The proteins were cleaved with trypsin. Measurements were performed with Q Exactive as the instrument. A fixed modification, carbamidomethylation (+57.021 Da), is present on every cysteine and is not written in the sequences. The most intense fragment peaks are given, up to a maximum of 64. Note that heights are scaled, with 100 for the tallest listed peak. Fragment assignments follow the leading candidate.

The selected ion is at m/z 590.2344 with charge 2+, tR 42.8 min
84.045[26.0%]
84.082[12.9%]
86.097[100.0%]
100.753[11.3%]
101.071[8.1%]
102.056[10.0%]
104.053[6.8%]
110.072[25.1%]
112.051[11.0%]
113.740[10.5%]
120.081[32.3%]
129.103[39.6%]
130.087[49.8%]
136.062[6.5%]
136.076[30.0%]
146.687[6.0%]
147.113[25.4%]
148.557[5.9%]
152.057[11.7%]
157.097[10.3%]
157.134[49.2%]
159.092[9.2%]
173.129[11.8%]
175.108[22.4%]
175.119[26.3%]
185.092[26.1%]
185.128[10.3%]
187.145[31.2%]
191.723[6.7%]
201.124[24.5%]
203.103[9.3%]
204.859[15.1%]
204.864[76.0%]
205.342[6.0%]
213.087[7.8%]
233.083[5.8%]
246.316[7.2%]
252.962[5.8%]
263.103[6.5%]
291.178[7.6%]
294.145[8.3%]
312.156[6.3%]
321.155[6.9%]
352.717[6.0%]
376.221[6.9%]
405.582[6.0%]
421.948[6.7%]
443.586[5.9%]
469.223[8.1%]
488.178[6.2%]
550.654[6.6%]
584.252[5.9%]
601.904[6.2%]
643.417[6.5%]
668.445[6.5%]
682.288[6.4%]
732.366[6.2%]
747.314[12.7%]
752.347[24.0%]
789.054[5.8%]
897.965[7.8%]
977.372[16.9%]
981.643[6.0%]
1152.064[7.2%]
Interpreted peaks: 175.119 is y1 +R; 469.223 is y3 +MY; 584.252 is y4 +D; 747.314 is y5 +Y; 977.372 is y7 +DD; 203.103 is b2 +TT; 321.155 is y2-NH3; 185.092 is b2-H2O; 175.108 is a2; 104.053 is immonium M; 136.076 is immonium Y
Call: TTDDYDMYR
How sure: 90%
Modified residues: none
Theoretical neutral mass: 1178.4550 Da
Neutral mass: 1178.454 Da
Order not shown by the fragments: M7-Y8